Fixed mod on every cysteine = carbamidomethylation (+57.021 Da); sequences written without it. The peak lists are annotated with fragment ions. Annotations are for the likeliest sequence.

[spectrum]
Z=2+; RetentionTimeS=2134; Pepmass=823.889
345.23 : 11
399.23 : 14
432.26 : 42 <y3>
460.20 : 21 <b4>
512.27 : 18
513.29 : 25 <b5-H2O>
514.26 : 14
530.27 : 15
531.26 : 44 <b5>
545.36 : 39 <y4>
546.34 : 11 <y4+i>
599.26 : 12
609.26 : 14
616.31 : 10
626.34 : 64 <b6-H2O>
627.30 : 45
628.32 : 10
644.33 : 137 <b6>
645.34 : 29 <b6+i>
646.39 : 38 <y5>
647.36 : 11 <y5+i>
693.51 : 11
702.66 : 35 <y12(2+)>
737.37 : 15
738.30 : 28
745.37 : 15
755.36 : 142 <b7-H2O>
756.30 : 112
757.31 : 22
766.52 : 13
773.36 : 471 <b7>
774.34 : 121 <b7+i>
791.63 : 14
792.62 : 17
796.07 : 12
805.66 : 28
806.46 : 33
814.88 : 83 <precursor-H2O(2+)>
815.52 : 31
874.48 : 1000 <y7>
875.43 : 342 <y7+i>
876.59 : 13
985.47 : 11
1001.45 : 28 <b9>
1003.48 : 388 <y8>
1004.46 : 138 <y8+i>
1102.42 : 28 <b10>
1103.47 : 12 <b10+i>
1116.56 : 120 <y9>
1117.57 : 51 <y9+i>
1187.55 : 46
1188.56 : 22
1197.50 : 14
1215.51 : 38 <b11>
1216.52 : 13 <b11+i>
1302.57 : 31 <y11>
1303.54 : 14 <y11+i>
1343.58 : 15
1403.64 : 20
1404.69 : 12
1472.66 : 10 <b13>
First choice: DQTDALEPMTLQER
How sure: very strong
PTMs: none; Molecular formula: C67H111N19O27S; Explained intensity: 84%; Order not shown by the fragments: D1-Q2, P8-M9, Q12-E13

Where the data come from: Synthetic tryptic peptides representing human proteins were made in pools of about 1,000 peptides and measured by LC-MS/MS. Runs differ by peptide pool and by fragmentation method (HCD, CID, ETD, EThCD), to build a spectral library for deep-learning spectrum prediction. Spectra from Orbitrap Fusion ETD, fragmentation method CID. Fragment tolerance: 0.5 m/z. These are synthetic peptides, not a digest.